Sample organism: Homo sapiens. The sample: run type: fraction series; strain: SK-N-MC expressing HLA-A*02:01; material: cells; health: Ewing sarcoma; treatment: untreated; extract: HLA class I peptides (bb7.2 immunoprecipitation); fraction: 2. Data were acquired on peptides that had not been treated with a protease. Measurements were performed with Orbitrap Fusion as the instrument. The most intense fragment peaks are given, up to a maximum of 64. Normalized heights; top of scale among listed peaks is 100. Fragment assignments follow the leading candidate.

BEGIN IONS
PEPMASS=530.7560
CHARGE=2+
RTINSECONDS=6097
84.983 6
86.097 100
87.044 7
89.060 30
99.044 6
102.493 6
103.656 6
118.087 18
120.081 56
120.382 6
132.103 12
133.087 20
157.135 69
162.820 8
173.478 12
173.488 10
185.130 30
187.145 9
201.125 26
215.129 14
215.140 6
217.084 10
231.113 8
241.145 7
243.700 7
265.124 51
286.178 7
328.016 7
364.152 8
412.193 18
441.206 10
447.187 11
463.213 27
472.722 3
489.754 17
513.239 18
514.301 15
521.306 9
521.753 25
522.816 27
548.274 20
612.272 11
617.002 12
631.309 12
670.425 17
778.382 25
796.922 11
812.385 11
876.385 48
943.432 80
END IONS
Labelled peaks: 118.087 -> y1, 265.124 -> y2, 412.193 -> y3, 513.239 -> y4, 876.385 -> y7, 185.130 -> b2, 286.178 -> b3, 548.274 -> b5, 943.432 -> b8, 201.125 -> y2-CH4SO, 812.385 -> y7-CH4SO, 631.309 -> b6-H2O, 778.382 -> b7-H2O, 157.135 -> a2, 521.753 -> parent-H2O^2, 187.145 -> int LT-CO, 215.140 -> int LT, 217.084 -> int TD, 364.152 -> int TDF, 86.097 -> imm. L/I, 120.081 -> imm. F
Sequence: ALTDFTFM(+15.99)V - very strong, 99%
Mods: oxidation on M8 | Calculated monoisotopic mass: 1059.4947 Da | Precursor error: +2.6 ppm | Matched intensity: 65% | Backbone bonds with an ion: 6 of 8 | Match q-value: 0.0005 | Source protein: Propionyl-CoA carboxylase beta chain, mitochondrial (PCCB, P05166) | Location: 209-217 | Observed mass: 1059.497 Da | Order not shown by the fragments: A1-L2, D4-F5